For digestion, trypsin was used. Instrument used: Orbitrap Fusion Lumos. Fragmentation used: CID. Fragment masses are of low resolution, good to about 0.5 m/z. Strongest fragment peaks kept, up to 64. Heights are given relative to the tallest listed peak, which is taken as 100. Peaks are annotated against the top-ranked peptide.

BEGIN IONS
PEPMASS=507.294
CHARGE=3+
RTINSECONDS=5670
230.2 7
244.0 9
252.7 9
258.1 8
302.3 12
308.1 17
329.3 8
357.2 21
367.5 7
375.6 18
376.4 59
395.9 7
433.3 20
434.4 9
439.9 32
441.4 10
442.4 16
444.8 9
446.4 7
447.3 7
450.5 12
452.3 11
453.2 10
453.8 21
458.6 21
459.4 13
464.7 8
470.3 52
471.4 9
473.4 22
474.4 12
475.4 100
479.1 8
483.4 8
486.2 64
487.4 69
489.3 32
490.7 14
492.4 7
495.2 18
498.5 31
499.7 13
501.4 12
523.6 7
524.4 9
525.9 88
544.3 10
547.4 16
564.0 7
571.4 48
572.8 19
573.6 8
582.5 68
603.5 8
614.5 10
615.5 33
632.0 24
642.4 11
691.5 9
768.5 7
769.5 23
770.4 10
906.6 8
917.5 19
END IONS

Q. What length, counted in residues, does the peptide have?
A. Its length is 12 residues.

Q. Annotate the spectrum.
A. 376.4 = y1 +K(+229.16); 252.7 = y2^2+ +Q; 603.5 = y3 +V; 302.3 = y3^2+; 439.9 = y5^2+ +QF; 475.4 = y6^2+ +A; 525.9 = y7^2+ +T; 582.5 = y8^2+ +L; 632.0 = y9^2+ +V; 258.1 = b3 +GAE; 357.2 = b4 +V; 470.3 = b5 +L; 571.4 = b6 +T; 642.4 = b7 +A; 917.5 = b9 +QF; 572.8 = b11^2+ +VQ; 452.3 = b5-H2O; 450.5 = b9-H2O^2+; 564.0 = b11-H2O^2+; 230.2 = a3; 329.3 = a4; 501.4 = parent-H2O^3+; 471.4 = b5 13C

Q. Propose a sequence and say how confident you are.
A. GAEVLTAQFVQK(+229.16) (0.99)

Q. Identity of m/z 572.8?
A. m/z 572.8 is due to b11^2+, that is, the first 11 residues (GAEVLTAQFVQ), charge 2+.